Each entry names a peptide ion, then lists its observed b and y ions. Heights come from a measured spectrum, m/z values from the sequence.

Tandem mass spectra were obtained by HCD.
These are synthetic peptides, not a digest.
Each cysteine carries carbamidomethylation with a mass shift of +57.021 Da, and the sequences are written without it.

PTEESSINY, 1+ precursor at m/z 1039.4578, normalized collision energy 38
182.08|5 "y1+"; 199.11|98 "b2+"; 296.12|16 "y2+"; 328.15|96 "b3+";
457.19|100 "b4+"; 544.22|24 "b5+"; 631.26|9 "b6+"; 841.36|1 "y7+";
858.38|1 "b8+"

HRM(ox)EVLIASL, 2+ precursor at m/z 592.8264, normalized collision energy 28
110.07|2 "imm(H)"; 132.10|10 "y1+"; 219.13|42 "y2+"; 290.17|10 "y3+";
294.17|2 "b2+"; 335.16|21 "b5++"; 391.70|100 "b6++"; 403.26|3 "y4+";
448.24|90 "b7++"; 483.76|97 "b8++"; 516.34|1 "y5+"; 527.28|38 "b9++";
570.25|3 "b4+"; 669.31|15 "b5+"; 782.40|53 "b6+"; 895.48|34 "b7+";
966.52|30 "b8+"; 1053.55|4 "b9+"

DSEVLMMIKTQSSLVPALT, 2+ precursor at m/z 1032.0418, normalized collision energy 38
120.07|3 "y1+"; 203.07|9 "b2+"; 233.15|55 "y2+"; 304.19|5 "y3+";
332.11|56 "b3+"; 401.24|100 "y4+"; 431.18|71 "b4+"; 500.31|6 "y5+";
544.26|56 "b5+"; 675.30|61 "b6+"; 806.34|31 "b7+"; 919.43|12 "b8+";
1148.57|9 "b10+"

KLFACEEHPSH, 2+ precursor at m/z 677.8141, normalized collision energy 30
156.08|73 "y1+"; 242.19|19 "b2+"; 243.11|18 "y2+"; 340.16|100 "y3+";
389.25|12 "b3+"; 448.17|4 "y7++"; 460.29|10 "b4+"; 477.22|13 "y4+";
483.69|4 "y8++"; 508.24|7 "b8++"; 556.76|2 "b9++"; 557.22|28 "y9++";
600.28|18 "b10++"; 606.26|10 "y5+"; 613.77|16 "y10++"; 620.32|4 "b5+";
735.31|9 "y6+"; 749.37|4 "b6+"; 878.41|12 "b7+"; 895.34|27 "y7+";
966.37|39 "y8+"; 1015.47|64 "b8+"; 1112.52|4 "b9+"; 1113.44|65 "y9+";
1199.55|16 "b10+"; 1226.53|19 "y10+"

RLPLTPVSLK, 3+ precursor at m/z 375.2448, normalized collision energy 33
147.11|38 "y1+"; 184.13|2 "b3++"; 260.20|13 "y2+"; 270.19|96 "b2+";
272.18|22 "y5++"; 291.19|3 "b5++"; 322.70|1 "y6++"; 347.23|44 "y3+";
367.25|7 "b3+"; 446.30|20 "y4+"; 480.33|100 "b4+"; 543.35|59 "y5+";
581.38|9 "b5+"; 644.40|5 "y6+"

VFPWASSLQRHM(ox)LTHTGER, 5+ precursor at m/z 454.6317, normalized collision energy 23
175.12|6 "y1+"; 231.62|2 "y4++"; 247.14|51 "b2+"; 300.15|7 "y5++";
361.18|8 "y3+"; 366.51|1 "y9+++"; 418.54|5 "y10+++"; 437.23|2 "b11+++";
461.23|25 "y11+++"; 462.23|16 "y4+"; 480.73|2 "y8++"; 486.24|11 "b12+++";
498.92|9 "y12+++"; 527.94|17 "y13+++"; 530.28|2 "b4+"; 556.95|39 "y14+++";
557.62|20 "b14+++"; 580.63|100 "y15+++"; 599.29|10 "y5+"; 601.31|6 "b5+";
636.99|11 "b16+++"; 642.65|55 "y16+++"; 691.34|3 "y11++"; 791.40|2 "y13++";
813.42|2 "y7+"; 834.92|5 "y14++"

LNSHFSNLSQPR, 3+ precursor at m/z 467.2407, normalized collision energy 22
136.59|1 "y2++"; 175.12|2 "y1+"; 200.62|1 "y3++"; 228.13|7 "b2+";
244.13|6 "y4++"; 272.17|26 "y2+"; 300.15|1 "b5++"; 300.68|6 "y5++";
315.17|1 "b3+"; 343.67|1 "b6++"; 357.70|1 "y6++"; 400.23|33 "y3+";
400.69|11 "b7++"; 452.23|3 "b4+"; 457.23|10 "b8++"; 487.26|100 "y4+";
500.75|6 "b9++"; 543.28|5 "y9++"; 564.78|2 "b10++"; 586.79|25 "y10++";
599.29|3 "b5+"; 600.35|12 "y5+"; 643.82|42 "y11++"; 686.33|4 "b6+";
714.39|5 "y6+"; 800.37|33 "b7+"; 913.45|6 "b8+"; 948.49|3 "y8+";
1000.48|1 "b9+"

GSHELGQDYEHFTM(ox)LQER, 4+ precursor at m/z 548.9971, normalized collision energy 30
175.12|35 "y1+"; 262.63|5 "b5++"; 282.12|15 "b3+"; 291.14|10 "b6++";
304.16|40 "y2+"; 355.17|6 "b7++"; 411.16|43 "b4+"; 412.68|10 "b8++";
432.22|78 "y3+"; 524.25|58 "b5+"; 539.26|32 "y8++"; 545.30|57 "y4+";
581.27|44 "b6+"; 603.78|10 "y9++"; 685.31|40 "y10++"; 742.83|100 "y11++";
751.32|15 "b13++"; 793.39|18 "y6+"; 824.35|10 "b8+"; 824.84|9 "b14++";
940.46|16 "y7+"

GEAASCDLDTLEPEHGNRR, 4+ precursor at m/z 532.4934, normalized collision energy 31
175.12|11 "y1+"; 187.07|35 "b2+"; 258.11|18 "b3+"; 320.18|5 "y5++";
329.15|11 "b4+"; 433.22|50 "y7++"; 497.74|37 "y8++"; 554.29|35 "y9++";
600.28|7 "y15+++"; 604.81|63 "y10++"; 662.32|100 "y11++"; 691.24|11 "b7+";
718.87|19 "y12++"; 776.38|38 "y13++"; 856.39|13 "y14++"; 899.91|13 "y15++"

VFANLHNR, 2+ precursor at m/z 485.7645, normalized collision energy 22
175.12|6 "y1+"; 247.14|44 "b2+"; 270.16|1 "y4++"; 289.16|16 "y2+";
318.18|12 "b3+"; 327.18|6 "y5++"; 362.70|63 "y6++"; 426.22|31 "y3+";
432.22|6 "b4+"; 436.23|89 "y7++"; 539.30|14 "y4+"; 545.31|8 "b5+";
653.35|30 "y5+"; 682.37|9 "b6+"; 724.38|100 "y6+"; 796.41|3 "b7+";
871.45|12 "y7+"

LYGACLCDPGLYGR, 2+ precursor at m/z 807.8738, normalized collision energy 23
175.12|8 "y1+"; 232.14|24 "y2+"; 277.15|18 "b2+"; 334.18|22 "b3+";
395.20|29 "y3+"; 405.21|14 "b4+"; 565.24|15 "b5+"; 605.77|21 "y10++";
641.29|7 "y11++"; 662.36|100 "y6+"; 669.80|46 "y12++"; 678.33|17 "b6+";
751.33|29 "y13++"; 777.39|27 "y7+"; 838.36|12 "b7+"; 937.42|72 "y8+";
953.39|41 "b8+"; 1050.50|43 "y9+"; 1210.53|47 "y10+"; 1220.54|13 "b11+";
1281.57|6 "y11+"; 1338.59|38 "y12+"; 1383.61|15 "b12+"

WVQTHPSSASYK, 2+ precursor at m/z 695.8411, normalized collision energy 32
147.11|17 "y1+"; 286.15|22 "b2+"; 310.18|13 "y2+"; 397.21|10 "y3+";
414.21|12 "b3+"; 438.71|6 "y8++"; 468.25|4 "y4+"; 489.24|6 "y9++";
515.26|3 "b4+"; 541.26|2 "b10++"; 553.27|13 "y10++"; 555.28|6 "y5+";
602.80|18 "y11++"; 642.31|10 "y6+"; 652.32|10 "b5+"; 739.36|100 "y7+";
876.42|25 "y8+"; 977.47|30 "y9+"; 1081.51|7 "b10+"; 1105.53|24 "y10+";
1204.60|3 "y11+"; 1244.57|2 "b11+"

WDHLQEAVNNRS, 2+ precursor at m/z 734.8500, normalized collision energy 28
262.15|2 "y2+"; 302.11|1 "b2+"; 376.19|3 "y3+"; 439.17|41 "b3+";
490.24|15 "b8++"; 490.24|15 "y4+"; 552.26|18 "b4+"; 584.30|100 "y10++";
589.31|13 "y5+"; 604.28|1 "b10++"; 641.81|21 "y11++"; 660.34|22 "y6+";
680.32|13 "b5+"; 682.33|9 "b11++"; 789.38|27 "y7+"; 809.36|8 "b6+";
880.39|6 "b7+"; 917.44|57 "y8+"; 979.46|5 "b8+"; 1030.53|31 "y9+";
1093.51|1 "b9+"; 1167.59|4 "y10+"; 1282.61|1 "y11+"